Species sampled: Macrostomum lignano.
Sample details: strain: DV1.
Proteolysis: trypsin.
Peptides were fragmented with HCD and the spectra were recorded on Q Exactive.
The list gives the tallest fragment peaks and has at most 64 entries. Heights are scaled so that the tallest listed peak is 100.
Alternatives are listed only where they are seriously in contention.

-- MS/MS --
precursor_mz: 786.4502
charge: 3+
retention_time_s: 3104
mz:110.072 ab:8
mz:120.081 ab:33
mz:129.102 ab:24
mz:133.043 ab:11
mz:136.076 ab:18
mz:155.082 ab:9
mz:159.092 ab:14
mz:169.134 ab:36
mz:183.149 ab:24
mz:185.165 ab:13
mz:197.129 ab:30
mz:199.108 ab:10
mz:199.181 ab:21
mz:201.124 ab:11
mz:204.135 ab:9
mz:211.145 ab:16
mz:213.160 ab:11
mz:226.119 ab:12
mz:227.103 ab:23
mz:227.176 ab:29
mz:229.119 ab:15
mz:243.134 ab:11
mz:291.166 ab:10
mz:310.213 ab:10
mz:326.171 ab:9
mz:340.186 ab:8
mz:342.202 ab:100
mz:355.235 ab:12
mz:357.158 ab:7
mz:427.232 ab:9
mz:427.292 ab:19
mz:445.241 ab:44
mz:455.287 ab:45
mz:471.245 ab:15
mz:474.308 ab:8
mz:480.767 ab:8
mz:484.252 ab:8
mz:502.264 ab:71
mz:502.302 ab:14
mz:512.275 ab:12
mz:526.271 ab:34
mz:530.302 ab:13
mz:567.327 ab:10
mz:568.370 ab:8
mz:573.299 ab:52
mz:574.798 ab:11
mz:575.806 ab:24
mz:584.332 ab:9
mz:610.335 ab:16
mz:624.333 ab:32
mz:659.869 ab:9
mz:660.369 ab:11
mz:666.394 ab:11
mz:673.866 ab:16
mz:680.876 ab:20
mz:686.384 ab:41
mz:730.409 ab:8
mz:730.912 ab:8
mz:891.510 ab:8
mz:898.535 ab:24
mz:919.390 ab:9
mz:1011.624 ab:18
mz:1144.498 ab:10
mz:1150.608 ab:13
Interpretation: VPELARPLNC(+57.02)PVLLVIAGPGSGK
Estimated probability: 0.99
Elemental formula: C106H181N29O29S
Calculated mass: 2356.3301 Da
Explained intensity: 46%
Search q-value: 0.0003
Precursor neutral mass: 2356.329 Da
Matched peaks: y6 at 502.264 | y7 at 573.299 | y5 at 445.241 | y8 at 686.384 | a2 at 169.134 | b11^2 at 624.333 | b2 at 197.129 | y1-18 at 129.102 | b10^2 at 575.806 | y10 at 898.535 | y11 at 1011.624 | b12^2 at 673.866 | b10 at 1150.608 | AGP internal at 226.119 | b6 at 666.394 | C(cam) immonium at 133.043 | y3 at 291.166 | PELAR internal at 567.327 | PVL internal at 310.213 | y5-18 at 427.232 | b3 at 326.171 | y2 at 204.135 | PEL internal at 340.186 | b13^2+i at 730.912 | b13^2 at 730.409 | y6-18 at 484.252 | C(+57.02)PV internal at 357.158